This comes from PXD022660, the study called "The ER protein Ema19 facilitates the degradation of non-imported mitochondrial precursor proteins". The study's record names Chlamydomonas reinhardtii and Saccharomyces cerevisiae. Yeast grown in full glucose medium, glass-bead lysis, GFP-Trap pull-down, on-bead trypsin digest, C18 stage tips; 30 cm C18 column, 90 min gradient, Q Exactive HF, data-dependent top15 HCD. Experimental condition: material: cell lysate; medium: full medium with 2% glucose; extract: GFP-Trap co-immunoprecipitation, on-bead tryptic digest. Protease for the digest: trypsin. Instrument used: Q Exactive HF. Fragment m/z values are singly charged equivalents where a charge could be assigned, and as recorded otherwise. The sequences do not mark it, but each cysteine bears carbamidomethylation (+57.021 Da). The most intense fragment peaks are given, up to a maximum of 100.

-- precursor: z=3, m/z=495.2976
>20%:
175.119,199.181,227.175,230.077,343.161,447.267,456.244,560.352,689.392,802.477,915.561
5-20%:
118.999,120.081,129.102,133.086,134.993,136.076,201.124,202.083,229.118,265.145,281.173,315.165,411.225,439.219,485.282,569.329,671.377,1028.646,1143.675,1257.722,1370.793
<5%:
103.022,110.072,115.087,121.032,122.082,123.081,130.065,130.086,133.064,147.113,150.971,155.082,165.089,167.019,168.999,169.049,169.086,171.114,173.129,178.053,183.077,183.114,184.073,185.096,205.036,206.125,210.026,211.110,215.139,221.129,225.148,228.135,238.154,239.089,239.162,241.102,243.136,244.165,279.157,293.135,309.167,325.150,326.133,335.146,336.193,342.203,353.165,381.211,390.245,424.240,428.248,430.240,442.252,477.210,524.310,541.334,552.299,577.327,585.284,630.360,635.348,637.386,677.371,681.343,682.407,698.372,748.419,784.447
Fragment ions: 171.114 -> internal-IG, 175.119 -> y1, 199.181 -> a2, 201.124 -> internal-DL-CO, 202.083 -> internal-ND-CO, 215.139 -> internal-LE-CO, 227.175 -> b2, 228.135 -> internal-LN, 229.118 -> internal-DL, 230.077 -> internal-ND, 243.136 -> internal-LE, 336.193 -> y6-H2O^2, 342.203 -> internal-DLL, 343.161 -> internal-LND, 390.245 -> y3, 428.248 -> a4, 430.240 -> y4-NH3, 439.219 -> b4-NH3, 447.267 -> y4, 456.244 -> b4, 541.334 -> a5, 552.299 -> b5-NH3, 560.352 -> y5, 569.329 -> b5, 671.377 -> y6-H2O, 682.407 -> b6, 689.392 -> y6, 802.477 -> y7, 915.561 -> y8, 1028.646 -> y9, 1143.675 -> y10, 1257.722 -> y11, 1370.793 -> y12
Call: ILNDLLLEIGSKR 99%
PTMs: none; Elemental formula: C66H118N18O20; Error: -4.0 ppm; Bond coverage: 11 of 12; Source protein: Protein DOP1 (DOP1, Q03921); Position in protein: 1449-1461; Observed mass: 1482.871 Da